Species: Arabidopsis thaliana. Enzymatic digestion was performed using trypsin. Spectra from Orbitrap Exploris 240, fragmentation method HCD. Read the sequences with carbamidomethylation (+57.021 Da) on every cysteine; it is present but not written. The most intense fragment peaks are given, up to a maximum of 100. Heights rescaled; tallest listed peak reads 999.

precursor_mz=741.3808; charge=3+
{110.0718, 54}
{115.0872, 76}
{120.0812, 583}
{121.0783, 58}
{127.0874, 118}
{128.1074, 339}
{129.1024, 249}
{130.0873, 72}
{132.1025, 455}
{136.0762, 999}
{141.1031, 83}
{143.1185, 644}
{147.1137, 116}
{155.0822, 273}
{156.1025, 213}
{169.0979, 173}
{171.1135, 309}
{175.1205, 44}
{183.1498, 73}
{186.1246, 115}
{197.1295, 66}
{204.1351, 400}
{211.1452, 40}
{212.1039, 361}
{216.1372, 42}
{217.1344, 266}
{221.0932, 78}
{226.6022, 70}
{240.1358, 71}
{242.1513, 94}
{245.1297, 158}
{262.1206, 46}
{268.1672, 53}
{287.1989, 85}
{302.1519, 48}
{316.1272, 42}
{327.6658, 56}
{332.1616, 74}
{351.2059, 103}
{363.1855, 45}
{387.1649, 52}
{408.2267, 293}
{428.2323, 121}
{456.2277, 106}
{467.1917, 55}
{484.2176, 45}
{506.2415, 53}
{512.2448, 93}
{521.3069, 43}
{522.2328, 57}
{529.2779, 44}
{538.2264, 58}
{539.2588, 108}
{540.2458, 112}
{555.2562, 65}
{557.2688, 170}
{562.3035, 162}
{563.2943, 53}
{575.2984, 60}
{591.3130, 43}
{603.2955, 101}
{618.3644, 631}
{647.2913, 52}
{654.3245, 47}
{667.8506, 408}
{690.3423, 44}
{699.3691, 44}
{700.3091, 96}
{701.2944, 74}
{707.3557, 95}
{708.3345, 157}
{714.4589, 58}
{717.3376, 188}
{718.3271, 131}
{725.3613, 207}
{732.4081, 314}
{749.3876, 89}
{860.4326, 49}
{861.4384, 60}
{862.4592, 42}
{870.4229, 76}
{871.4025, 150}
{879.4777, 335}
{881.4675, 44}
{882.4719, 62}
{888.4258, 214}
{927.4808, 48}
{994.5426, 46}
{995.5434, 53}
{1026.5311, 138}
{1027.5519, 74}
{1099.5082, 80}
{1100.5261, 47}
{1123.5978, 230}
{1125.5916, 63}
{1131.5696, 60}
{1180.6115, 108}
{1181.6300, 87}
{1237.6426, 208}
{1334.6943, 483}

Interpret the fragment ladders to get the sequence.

Precursor (3+) at m/z 741.3808: neutral mass 2221.121 Da.

The y ladder begins at 19.018 (water plus a proton) and is read from the C-terminus:
y1 147.1137: +128.0959 = K
y2 204.1351: +57.0214 = G
y3 351.2059: +147.0708 = F
y4 408.2267: +57.0208 = G
y5 521.3069: +113.0802 = L/I
y6 618.3644: +97.0575 = P
y7 732.4081: +114.0437 = N
y8 879.4777: +147.0696 = F
y10 1123.5978: +244.1201 = maybe F + P, or L/I + M; order not shown
y11 1180.6115: +57.0137 = G
y12 1237.6426: +57.0311 = G
y13 1334.6943: +97.0517 = P
Delta (MH+ - last y): 887.43 = residues left unassigned

The b series is read from the N-terminus and starts from a proton (1.007):
b2 171.1135: +170.1062 = maybe A + V, or G + L/I; order not shown
b3 242.1513: +71.0378 = A
b(n) 557.2688: +315.1175 = maybe E + W; order not shown
b(n) 654.3245: +97.0557 = P
b(n) 725.3613: +71.0368 = A
b(n) 888.4258: +163.0645 = Y

Result: <170.1062>A<315.1175>PAYPGG<244.1201>FNPLGFGK, incomplete where a mass is shown. Any L could be I.

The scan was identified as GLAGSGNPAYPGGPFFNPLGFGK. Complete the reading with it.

170.1062 = GL (calculated 170.106)
315.1175 = GSGN (calculated 315.118)
244.1201 = PF (calculated 244.121)
The whole peptide comes to 2221.096 Da, against 2221.121 measured.

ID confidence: 99%
Fragment assignments:
120.0812 immonium F
127.0874 PG-CO internal
129.1024 y1-H2O
130.0873 y1-NH3
136.0762 immonium Y
141.1031 PA-CO internal
143.1185 a2
147.1137 y1
155.0822 PG internal
169.0979 PA internal
171.1135 b2
183.1498 PL-CO internal
186.1246 y2-H2O
204.1351 y2
211.1452 PL internal
212.1039 NP internal
217.1344 PF-CO internal
242.1513 b3
245.1297 PF internal
262.1206 FN internal
268.1672 PLG internal
302.1519 GPF internal
316.1272 GSGN internal
332.1616 PAY internal
351.2059 y3
408.2267 y4
456.2277 PGGPF internal
506.2415 PFFN internal
521.3069 y5
529.2779 a7
539.2588 b7-H2O
540.2458 b7-NH3
557.2688 b7
562.3035 y10²⁺
603.2955 PFFNP internal
618.3644 y6
654.3245 b8
667.8506 y13²⁺
707.3557 b9-H2O
708.3345 b9-NH3
725.3613 b9
732.4081 y7
749.3876 y14²⁺
860.4326 a10
870.4229 b10-H2O
871.4025 b10-NH3
879.4777 y8
888.4258 b10
1123.5978 y10
1180.6115 y11
1237.6426 y12
1334.6943 y13